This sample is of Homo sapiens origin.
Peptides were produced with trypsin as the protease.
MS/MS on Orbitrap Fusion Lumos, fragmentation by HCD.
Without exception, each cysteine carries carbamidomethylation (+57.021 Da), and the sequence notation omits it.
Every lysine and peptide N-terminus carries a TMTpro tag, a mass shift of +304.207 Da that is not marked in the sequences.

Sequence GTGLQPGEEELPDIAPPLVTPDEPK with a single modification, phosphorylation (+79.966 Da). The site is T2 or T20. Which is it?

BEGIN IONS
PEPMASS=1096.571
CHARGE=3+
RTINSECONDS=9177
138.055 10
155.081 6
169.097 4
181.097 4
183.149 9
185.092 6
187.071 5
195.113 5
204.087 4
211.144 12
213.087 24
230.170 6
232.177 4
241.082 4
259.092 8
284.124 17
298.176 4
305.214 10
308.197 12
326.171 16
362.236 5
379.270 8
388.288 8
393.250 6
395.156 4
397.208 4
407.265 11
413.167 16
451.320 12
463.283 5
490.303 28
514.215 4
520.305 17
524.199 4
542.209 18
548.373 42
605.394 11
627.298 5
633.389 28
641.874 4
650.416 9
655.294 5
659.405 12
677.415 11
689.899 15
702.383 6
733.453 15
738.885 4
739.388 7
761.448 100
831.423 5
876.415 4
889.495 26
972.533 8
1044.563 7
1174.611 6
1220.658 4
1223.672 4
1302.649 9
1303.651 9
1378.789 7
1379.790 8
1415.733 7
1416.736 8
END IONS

site: T20 | peptide: GTGLQPGEEELPDIAPPLVT[Phospho]PDEPK. The signal assigned to b3 at 520.305, b4 at 633.389 and b5 at 761.448 is compatible with T20 and not with T2.

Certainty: secure, 99%
Marked peaks: 155.081 = int(PG); 169.097 = int(AP); 183.149 = int(LP-CO); 185.092 = int(PD-CO); 187.071 = int(GE); 195.113 = int(PP); 211.144 = int(LP); 213.087 = int(PD); 241.082 = int(EE-H2O); 259.092 = int(EE); 284.124 = int(PGE); 305.214 = tag ion; 308.197 = int(PPL); 326.171 = int(LPD); 362.236 = b1; 397.208 = int(PDIA); 407.265 = int(PPLV); 413.167 = int(PGEE); 451.320 = y1; 463.283 = b2; 520.305 = b3; 542.209 = int(PGEEE); 548.373 = y2; 605.394 = a4; 633.389 = b4; 655.294 = int(PGEEEL); 659.405 = y3-H2O; 677.415 = y3; 689.899 = y10-H3PO4++; 733.453 = a5; 738.885 = y10++; 761.448 = b5; 889.495 = y5; 972.533 = y6-H3PO4; 1044.563 = b8; 1302.649 = b10; 1303.651 = b10 M+1; 1378.789 = y10-H3PO4; 1379.790 = y10-H3PO4 M+1; 1415.733 = b11; 1416.736 = b11 M+1